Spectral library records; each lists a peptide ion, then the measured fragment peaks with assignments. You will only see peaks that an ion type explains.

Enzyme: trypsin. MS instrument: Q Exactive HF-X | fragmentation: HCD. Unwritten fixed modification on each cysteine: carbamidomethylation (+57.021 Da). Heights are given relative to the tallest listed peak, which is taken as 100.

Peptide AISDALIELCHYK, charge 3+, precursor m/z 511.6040
129.104 / 4 [y1-H2O+]
147.115 / 6 [y1+]
157.136 / 100 [a2+]
173.131 / 6 [int IS-CO]
175.074 / 4 [int SD-CO]
185.131 / 21 [b2+]
187.074 / 3 [int DA]
199.183 / 6 [int LI-CO]
201.126 / 3 [int IS]
203.069 / 17 [int SD]
227.178 / 3 [int LI]
274.107 / 57 [int SDA]
298.101 / 3 [int CH]
300.159 / 5 [int DAL]
310.180 / 6 [y2+]
359.197 / 10 [a4+]
387.192 / 21 [b4+]
447.240 / 8 [y3+]
481.748 / 5 [y7++]
538.291 / 5 [y8++]
573.809 / 5 [y9++]
607.273 / 11 [y4+]
674.840 / 8 [y11++]
720.358 / 13 [y5+]
831.392 / 6 [y6-H2O+]
849.403 / 33 [y6+]
962.489 / 32 [y7+]
1075.569 / 6 [y8+]
ID confidence: 99%

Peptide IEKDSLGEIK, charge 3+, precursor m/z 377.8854
102.057 / 7 [immonium E]
129.104 / 100 [y1-H2O+]
130.088 / 24 [y1-NH3+]
147.115 / 44 [y1+]
187.074 / 6 [int GE]
215.142 / 11 [a2+]
260.200 / 41 [y2+]
445.260 / 13 [y8++]
446.267 / 52 [y4+]
500.776 / 30 [y9-H2O++]
509.782 / 12 [y9++]
559.354 / 8 [y5+]
646.385 / 11 [y6+]
761.415 / 28 [y7+]
ID confidence: 99%

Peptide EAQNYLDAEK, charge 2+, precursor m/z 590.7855
101.073 / 69 [immonium Q]
129.104 / 91 [y1-H2O+]
130.088 / 32 [y1-NH3+]
136.078 / 50 [immonium Y]
147.115 / 92 [y1+]
173.095 / 49 [a2+]
183.079 / 65 [b2-H2O+]
201.090 / 23 [b2+]
258.148 / 38 [y2-H2O+]
276.159 / 46 [y2+]
311.139 / 67 [b3-H2O+]
347.198 / 47 [y3+]
425.184 / 27 [b4-H2O+]
462.226 / 100 [y4+]
481.738 / 32 [y8-H2O++]
575.313 / 97 [y5+]
588.248 / 28 [b5-H2O+]
738.375 / 64 [y6+]
852.420 / 85 [y7+]
963.457 / 27 [y8-NH3+]
ID confidence: 99%